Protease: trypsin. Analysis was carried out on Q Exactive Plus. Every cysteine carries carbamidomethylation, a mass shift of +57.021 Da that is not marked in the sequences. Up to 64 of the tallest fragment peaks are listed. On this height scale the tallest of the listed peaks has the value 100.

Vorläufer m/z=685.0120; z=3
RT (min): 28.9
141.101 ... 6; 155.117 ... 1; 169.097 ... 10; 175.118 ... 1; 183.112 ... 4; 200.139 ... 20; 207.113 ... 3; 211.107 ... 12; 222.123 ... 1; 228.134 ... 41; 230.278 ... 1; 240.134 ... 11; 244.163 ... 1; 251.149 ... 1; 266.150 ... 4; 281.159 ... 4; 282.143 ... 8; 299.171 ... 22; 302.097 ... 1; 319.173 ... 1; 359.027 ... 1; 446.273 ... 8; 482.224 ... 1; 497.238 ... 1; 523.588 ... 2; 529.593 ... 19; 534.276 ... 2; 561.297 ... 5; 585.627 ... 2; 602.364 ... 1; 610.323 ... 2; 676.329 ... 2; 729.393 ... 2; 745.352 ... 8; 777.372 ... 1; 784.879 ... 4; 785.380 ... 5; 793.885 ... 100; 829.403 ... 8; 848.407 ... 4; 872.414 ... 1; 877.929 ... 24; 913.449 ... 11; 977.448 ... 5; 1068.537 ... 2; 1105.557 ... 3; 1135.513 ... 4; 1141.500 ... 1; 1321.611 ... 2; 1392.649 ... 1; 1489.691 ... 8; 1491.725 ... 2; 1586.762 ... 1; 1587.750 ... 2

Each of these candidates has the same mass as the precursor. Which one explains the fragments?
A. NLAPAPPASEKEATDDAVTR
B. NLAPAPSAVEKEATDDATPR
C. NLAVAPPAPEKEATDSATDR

Candidate A, NLAPAPPASEKEATDDAVTR. The b and y ions that match come to 18 for A, 10 for B and 5 for C.

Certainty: confident, 99%
Ion assignments: [(793.885, "y15^2"), (228.134, "b2"), (877.929, "y17^2"), (299.171, "b3"), (200.139, "a2"), (211.107, "b2-NH3"), (913.449, "y18^2"), (240.134, "int(APA)"), (169.097, "int(AP)"), (282.143, "b3-NH3"), (446.273, "y4"), (829.403, "y16^2"), (745.352, "y14^2"), (141.101, "int(AP-CO)"), (561.297, "y5"), (785.380, "y15-NH3^2"), (977.448, "y9"), (266.150, "int(PAP)"), (848.407, "y8"), (281.159, "b3-H2O"), (784.879, "y15-H2O^2"), (1105.557, "y10"), (1321.611, "y12"), (676.329, "y6"), (175.118, "y1"), (777.372, "y7"), (1586.762, "y15"), (1392.649, "y13"), (302.097, "int(DDA)"), (482.224, "int(PPASE)")]